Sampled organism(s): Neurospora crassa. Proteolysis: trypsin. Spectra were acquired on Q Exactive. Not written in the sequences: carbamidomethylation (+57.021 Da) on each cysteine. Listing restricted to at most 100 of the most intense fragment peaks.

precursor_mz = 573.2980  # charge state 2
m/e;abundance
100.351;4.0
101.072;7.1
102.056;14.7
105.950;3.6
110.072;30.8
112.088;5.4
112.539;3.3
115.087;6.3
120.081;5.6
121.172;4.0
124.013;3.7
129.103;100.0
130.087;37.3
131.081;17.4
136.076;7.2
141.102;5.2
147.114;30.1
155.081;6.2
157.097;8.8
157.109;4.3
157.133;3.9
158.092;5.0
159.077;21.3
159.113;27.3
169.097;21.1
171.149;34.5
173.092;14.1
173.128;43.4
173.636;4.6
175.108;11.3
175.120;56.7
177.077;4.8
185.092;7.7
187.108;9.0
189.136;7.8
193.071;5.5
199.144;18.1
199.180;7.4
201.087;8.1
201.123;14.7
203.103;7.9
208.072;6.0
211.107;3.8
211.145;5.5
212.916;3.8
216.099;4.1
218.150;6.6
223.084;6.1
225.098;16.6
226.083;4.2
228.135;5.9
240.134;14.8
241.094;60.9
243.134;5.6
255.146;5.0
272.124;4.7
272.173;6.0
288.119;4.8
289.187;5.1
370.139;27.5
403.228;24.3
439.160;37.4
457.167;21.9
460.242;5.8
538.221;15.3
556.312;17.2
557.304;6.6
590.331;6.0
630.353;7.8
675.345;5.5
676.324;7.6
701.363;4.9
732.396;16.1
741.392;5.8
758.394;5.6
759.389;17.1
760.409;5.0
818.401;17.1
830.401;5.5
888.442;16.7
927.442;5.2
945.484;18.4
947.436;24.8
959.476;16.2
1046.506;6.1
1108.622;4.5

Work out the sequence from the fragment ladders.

The precursor at m/z 573.2980 with charge 2+ has a neutral mass of 1144.581 Da.

Series: y; read from: C-terminus; start: water plus a proton (19.018):
y1 147.114: +128.096 = K
y2 218.150: +71.036 = A
y3 289.187: +71.037 = A
y4 403.228: +114.041 = N
y6 630.353: +227.125 = a gap (could be A + R, or L/I + N, or Q + V, in either order)
y7 759.389: +129.036 = E
y8 888.442: +129.053 = E
y9 959.476: +71.034 = A
y10 1046.506: +87.030 = S
Final y -> MH+: 99.08 = V

From these steps alone: VSAEE{227.125}NAAK.

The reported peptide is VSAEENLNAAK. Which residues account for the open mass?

NL weighs 227.127, for the gap of 227.125.
The peptide's calculated mass is 1144.572 Da.

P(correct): 0.90
Annotated peaks: Imm-E (102.056), y1-H2O (129.103), y1-NH3 (130.087), y1 (147.114), a2 (159.113), b2-H2O (169.097), b2 (187.108), y2-NH3 (201.123), y2 (218.150), b3-H2O (240.134), int(SAE) (288.119), y3 (289.187), y4 (403.228), y6 (630.353), y7-H2O (741.392), y7 (759.389), y8 (888.442), y9 (959.476), y10 (1046.506)